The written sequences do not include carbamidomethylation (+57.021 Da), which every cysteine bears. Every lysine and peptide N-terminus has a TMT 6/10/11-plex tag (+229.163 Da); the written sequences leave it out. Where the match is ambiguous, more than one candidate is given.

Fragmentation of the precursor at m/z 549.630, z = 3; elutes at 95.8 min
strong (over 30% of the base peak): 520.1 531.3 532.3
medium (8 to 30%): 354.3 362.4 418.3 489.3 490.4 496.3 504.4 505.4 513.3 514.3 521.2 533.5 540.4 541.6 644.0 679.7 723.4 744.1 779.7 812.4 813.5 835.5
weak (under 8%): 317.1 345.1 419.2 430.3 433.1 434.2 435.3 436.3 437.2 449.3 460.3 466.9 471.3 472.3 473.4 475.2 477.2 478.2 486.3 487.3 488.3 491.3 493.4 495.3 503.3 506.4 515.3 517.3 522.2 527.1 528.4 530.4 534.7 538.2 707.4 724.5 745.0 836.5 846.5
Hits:
* GFSWQPLAAVAEAA [0.90]
Modified residues: only the fixed ones | Elemental formula: C74[13C]4H116N17[15N]O21 | Source protein: NAD(P)H-quinone oxidoreductase subunit N (ndhN, Q31L05) | Species: Synechococcus elongatus | Precursor neutral mass: 1645.868 Da | Residues the ladder does not order: G1-F2, S3-W4, P6-A8
Matched peaks: y6 = 531.3, y6-H2O = 513.3, b12²⁺ = 744.1, y9 = 812.4, b13²⁺ = 779.7, b10²⁺ = 644.0, b11²⁺ = 679.7, b5 = 835.5, y9 iso1 = 813.5, b3-H2O = 503.3, b5 iso1 = 836.5, b4 = 707.4, b2 = 434.2, y5 = 460.3

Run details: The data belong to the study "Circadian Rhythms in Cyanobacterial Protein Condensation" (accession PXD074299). The sample was sourced from Synechococcus elongatus PCC 7942 = FACHB-805. The sample: strain: PCC 7942; time: dawn; extract: soluble supernatant fraction. Protease for the digest: trypsin. The peptide ions were fragmented by CID; the mass spectrometer was Orbitrap Fusion Lumos. The fragment scans are low resolution (about ±0.5 m/z).